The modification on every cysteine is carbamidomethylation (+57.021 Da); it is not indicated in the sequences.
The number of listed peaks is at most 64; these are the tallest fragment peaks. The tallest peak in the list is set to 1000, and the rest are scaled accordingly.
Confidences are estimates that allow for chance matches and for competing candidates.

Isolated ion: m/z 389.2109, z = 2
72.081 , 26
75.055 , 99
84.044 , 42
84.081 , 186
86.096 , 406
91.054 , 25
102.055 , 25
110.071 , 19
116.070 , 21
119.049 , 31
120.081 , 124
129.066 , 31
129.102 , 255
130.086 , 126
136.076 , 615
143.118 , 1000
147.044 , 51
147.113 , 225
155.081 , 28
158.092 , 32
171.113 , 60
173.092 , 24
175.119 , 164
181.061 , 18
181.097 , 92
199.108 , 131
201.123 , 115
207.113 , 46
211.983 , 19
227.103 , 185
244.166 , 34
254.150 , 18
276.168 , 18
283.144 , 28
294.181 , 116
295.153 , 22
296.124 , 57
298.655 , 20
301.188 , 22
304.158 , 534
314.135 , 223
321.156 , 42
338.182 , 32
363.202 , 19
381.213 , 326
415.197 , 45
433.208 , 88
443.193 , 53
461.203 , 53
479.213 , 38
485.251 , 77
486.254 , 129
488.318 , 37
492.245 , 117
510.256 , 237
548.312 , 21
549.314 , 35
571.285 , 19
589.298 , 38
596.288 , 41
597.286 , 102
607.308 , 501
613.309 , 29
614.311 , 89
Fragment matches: 147.113 is y1 +K | 294.181 is y2 +F | 381.213 is y3 +S | 510.256 is y4 +E | 607.308 is y5 +P | 304.158 is y5++ | 171.113 is b2 +GI | 129.102 is y1-H2O | 130.086 is y1-NH3 | 363.202 is y3-H2O | 492.245 is y4-H2O | 589.298 is y5-H2O | 295.153 is y5-H2O++ | 143.118 is a2 | 199.108 is int(PE-CO) | 227.103 is int(PE) | 296.124 is int(PES-H2O) | 314.135 is int(PES) | 461.203 is int(PESF) | 84.044 is immonium E-H2O | 84.081 is immonium K-NH3 | 86.096 is immonium L/I | 102.055 is immonium E | 120.081 is immonium F
Call: GIPESFK (confident)
Molecular formula: C36H56N8O11
Error: +0.5 ppm
Precursor neutral mass: 776.407 Da
Order not fixed by the main ion series: G1-I2

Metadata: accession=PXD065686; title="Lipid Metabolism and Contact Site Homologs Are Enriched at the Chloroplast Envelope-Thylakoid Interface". This sample is of Lathyrus oleraceus origin. The study asks how lipids move from the chloroplast envelope to the thylakoid membrane, testing for direct membrane contacts. Pea chloroplast membranes were split into inner envelope and thylakoid fractions and then separated on continuous sucrose gradients. Serial gradient fractions were profiled by proteomics to find proteins enriched in an intermediate-density membrane population. Sample details: material: chloroplast membrane fraction; extract: sucrose gradient membrane fraction, in-gel tryptic digest. The enzyme used for digestion was trypsin. Source instrument: Orbitrap Eclipse.